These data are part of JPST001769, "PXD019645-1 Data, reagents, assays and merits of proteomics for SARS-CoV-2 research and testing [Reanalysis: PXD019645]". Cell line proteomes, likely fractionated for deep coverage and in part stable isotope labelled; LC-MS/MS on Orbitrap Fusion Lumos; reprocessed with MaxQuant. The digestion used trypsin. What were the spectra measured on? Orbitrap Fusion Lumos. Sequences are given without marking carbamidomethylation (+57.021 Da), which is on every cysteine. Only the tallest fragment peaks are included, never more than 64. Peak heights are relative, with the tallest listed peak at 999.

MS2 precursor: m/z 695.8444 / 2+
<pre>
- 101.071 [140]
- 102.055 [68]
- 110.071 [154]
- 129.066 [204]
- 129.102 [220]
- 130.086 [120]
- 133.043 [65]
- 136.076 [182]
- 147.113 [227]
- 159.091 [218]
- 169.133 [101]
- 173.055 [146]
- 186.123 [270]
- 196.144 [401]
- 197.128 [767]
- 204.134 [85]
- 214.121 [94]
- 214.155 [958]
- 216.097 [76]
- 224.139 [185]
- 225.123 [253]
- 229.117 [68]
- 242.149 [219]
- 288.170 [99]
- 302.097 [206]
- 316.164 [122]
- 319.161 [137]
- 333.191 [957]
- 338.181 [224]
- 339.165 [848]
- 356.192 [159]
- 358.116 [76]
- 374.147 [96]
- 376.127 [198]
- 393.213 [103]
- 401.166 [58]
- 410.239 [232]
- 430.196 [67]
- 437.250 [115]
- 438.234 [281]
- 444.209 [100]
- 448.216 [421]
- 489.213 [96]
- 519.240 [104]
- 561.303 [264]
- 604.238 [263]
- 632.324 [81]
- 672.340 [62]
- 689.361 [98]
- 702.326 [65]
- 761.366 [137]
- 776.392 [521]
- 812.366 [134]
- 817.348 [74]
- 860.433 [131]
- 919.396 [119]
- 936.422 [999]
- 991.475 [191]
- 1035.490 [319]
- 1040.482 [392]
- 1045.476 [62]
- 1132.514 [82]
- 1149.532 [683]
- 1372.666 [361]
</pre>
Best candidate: QINVCSQLDWK
ID confidence: 0.99
Elemental formula: C60H95N17O19S | Calculated mass: 1389.6711 Da | Explained intensity: 68% | Precursor neutral mass: 1389.674 Da
Marked peaks:
101.07 a1
129.10 y1-H2O
130.09 y1-NH3
133.04 imm(C(cam))
147.11 y1
159.09 imm(W)
214.16 a2
216.10 int(SQ)
224.14 b2-H2O
225.12 b2-NH3
229.12 int(LD)
242.15 b2
316.16 y2-NH3
333.19 y2
338.18 b3-H2O
339.17 b3-NH3
356.19 b3
358.12 int(CSQ-H2O)
374.15 int(NVC)
376.13 int(CSQ)
437.25 b4-H2O
438.23 b4-NH3
444.21 int(SQLD)
448.22 y3
489.21 int(CSQL)
561.30 y4
672.34 y5-NH3
689.36 y5
702.33 b6
776.39 y6
812.37 b7-H2O
919.40 y7-NH3
936.42 y7
1035.49 y8
1040.48 b9-H2O
1132.51 y9-NH3
1149.53 y9